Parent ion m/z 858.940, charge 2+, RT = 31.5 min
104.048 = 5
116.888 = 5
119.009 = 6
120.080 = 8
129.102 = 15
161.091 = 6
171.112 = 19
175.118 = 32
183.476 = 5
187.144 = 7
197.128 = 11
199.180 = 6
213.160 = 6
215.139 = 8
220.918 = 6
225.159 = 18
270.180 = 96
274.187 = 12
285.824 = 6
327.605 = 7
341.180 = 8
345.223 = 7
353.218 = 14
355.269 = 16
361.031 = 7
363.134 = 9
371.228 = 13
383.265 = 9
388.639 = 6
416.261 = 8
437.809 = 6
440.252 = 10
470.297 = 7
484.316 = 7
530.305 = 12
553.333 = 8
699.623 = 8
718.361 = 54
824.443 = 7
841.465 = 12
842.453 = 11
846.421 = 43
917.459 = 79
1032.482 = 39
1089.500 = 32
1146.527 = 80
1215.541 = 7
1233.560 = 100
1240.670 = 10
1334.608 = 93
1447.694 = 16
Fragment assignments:
175.118 → y(1)
274.187 → y(2)
345.223 → y(3)
416.261 → y(4)
530.305 → y(5)
718.361 → y(7)
846.421 → y(8)
917.459 → y(9)
1032.482 → y(10)
1089.500 → y(11)
1146.527 → y(12)
1233.560 → y(13)
1334.608 → y(14)
1447.694 → y(15)
171.112 → b(2)
270.180 → b(3)
383.265 → b(4)
484.316 → b(5)
1215.541 → y(13)-H2O
553.333 → b(6)-H2O
355.269 → a(4)
187.144 → LT-CO internal
197.128 → LT-H2O internal
213.160 → VL internal
215.139 → LT internal
371.228 → GVLT internal
Top candidate: IGVLTSGGDAQGMNAAVR - 99%
Formula: C70H121N23O25S | Theoretical neutral mass: 1715.8625 Da | Intensity explained: 80% | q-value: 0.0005

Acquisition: Enzyme: trypsin.